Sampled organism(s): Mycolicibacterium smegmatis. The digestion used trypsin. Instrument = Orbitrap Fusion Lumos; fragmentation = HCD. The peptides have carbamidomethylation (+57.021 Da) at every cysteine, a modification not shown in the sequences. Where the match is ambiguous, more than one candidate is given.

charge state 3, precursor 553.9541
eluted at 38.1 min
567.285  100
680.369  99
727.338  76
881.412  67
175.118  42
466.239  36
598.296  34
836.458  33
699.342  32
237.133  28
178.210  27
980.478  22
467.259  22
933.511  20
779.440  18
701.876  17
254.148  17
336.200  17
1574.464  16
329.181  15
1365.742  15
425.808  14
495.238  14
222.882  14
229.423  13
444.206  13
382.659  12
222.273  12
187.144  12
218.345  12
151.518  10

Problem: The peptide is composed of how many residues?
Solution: Its length is 14 residues.

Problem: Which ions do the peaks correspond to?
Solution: y1 at 175.118 | y3 at 466.239 | y4 at 567.285 | y5 at 680.369 | y6 at 779.440 | y7 at 836.458 | y8 at 933.511 | y8²⁺ at 467.259 | b2 at 237.133 | b3 at 336.200 | b5 at 598.296 | b6 at 727.338 | b8 at 881.412 | b9 at 980.478 | a6 at 699.342 | int(PGV) at 254.148

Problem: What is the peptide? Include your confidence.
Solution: HVVFDEPGVLTYQR
Confidence: 0.99

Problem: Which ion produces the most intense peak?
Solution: At m/z 567.285 the ion is y4, which denotes the last 4 residues (TYQR), charge 1+.